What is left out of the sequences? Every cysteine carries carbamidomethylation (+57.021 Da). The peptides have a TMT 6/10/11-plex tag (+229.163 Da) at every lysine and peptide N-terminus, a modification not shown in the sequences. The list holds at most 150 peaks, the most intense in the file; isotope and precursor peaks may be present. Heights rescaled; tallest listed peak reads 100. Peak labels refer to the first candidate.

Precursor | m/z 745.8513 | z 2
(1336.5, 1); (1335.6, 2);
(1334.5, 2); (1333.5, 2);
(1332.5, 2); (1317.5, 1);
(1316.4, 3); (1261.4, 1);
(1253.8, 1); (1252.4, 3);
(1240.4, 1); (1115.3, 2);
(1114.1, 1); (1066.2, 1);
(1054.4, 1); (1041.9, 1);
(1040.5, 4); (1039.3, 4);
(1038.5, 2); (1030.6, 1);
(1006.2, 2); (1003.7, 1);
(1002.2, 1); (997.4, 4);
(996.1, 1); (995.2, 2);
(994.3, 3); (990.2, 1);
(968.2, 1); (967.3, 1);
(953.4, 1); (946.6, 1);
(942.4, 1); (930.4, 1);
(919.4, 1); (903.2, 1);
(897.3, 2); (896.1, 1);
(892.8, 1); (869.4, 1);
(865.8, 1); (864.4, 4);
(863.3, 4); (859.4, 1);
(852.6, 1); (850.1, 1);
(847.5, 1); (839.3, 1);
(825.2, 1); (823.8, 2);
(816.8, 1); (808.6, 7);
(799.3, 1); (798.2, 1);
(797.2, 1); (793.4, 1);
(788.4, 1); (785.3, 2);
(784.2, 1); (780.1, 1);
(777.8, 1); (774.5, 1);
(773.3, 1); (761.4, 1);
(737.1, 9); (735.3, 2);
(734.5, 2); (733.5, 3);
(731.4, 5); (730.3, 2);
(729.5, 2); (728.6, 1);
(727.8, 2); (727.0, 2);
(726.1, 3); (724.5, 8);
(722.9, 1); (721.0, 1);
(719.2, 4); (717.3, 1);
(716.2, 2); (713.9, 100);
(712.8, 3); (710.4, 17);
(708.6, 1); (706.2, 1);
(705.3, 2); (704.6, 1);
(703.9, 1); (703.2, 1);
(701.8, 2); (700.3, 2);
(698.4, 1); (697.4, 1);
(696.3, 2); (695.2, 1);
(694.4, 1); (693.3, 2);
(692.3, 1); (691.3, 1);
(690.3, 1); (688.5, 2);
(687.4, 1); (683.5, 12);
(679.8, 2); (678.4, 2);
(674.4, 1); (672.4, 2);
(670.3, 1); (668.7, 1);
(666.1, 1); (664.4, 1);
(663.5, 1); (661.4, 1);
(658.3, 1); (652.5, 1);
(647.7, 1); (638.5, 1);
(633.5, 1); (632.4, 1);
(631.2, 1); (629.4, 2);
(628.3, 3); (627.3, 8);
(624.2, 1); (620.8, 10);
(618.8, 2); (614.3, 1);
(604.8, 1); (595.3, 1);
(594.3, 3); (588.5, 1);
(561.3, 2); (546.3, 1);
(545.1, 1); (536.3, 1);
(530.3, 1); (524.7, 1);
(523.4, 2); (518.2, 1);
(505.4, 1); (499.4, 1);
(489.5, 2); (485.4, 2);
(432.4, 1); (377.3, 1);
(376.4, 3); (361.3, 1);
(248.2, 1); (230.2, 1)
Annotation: 683.5 y5, 808.6 b5, 737.1 precursor-H2O²⁺
Leading candidate: MANM(+15.99)DFVFDR
Conf.: fairly high
Lower-ranked matches: M(+15.99)ANMDFVFDR [very low]
Mods: oxidation on M4
Formula: C62[13C]4H100N15[15N]O19S2
Mass error: -1.1 ppm
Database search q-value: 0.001
From protein: Cap-specific mRNA (nucleoside-2'-O-)-methyltransferase 1 (CMTR1, Q8N1G2)
Location: 240-249
Order not fixed by the main ion series: M1-D5, F6-R10

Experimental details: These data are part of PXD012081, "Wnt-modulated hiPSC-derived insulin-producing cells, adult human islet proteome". Sample: Homo sapiens. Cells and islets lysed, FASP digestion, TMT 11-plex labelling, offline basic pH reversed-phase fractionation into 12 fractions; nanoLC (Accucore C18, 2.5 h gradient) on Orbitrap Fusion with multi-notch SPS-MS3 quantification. Experimental condition: run type: fraction series; material: hiPSC-derived pancreatic endocrine cells and adult pancreatic islets (mixed in TMT pool); extract: basic pH reversed-phase peptide fraction. Digested with trypsin. Spectra were acquired by CID fragmentation; the instrument was Orbitrap Fusion. Fragment masses are of low resolution, good to about 0.5 m/z.